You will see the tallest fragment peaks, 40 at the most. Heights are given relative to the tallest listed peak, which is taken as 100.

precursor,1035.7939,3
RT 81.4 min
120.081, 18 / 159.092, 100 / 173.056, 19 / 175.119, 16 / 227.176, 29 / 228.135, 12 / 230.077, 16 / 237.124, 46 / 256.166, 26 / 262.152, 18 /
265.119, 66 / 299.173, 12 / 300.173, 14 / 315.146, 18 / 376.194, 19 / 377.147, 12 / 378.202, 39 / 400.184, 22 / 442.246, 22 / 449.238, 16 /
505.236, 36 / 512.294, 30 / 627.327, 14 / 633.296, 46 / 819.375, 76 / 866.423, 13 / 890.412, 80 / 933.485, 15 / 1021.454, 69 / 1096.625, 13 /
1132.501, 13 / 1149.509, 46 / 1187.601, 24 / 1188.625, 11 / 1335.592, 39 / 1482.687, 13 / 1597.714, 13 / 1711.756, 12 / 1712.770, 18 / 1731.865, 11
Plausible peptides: {"TYIASQGC[+57.0215]LEATVNDFWQMAWQENSR": "high"}
Modified residues: carbamidomethylation on C8 | Share of listed intensity explained: 69% | Protein match: Tyrosine-protein phosphatase non-receptor type 6 (PTPN6, P29350) | Residues: 320-345 | Neutral mass: 3104.360 Da
Fragment matches: 175.119 [y1], 262.152 [y2], 376.194 [y3], 505.236 [y4], 633.296 [y5], 819.375 [y6], 890.412 [y7], 1021.454 [y8], 1149.509 [y9], 1335.592 [y10], 265.119 [b2], 378.202 [b3], 449.238 [b4], 237.124 [a2], 230.077 [internal ND], 315.146 [internal WQ], 377.147 [internal NDF], 120.081 [Imm-F], 159.092 [Imm-W]

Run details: Sampled organism(s): Homo sapiens. Recorded for this sample: clinical group: histologically normal; time: adult; material: monocytes; extract: basic reversed-phase peptide fractionation; method: basic reversed-phase fractionation, LTQ Orbitrap Elite; fraction: 02. Enzyme: trypsin. Fragmentation | HCD.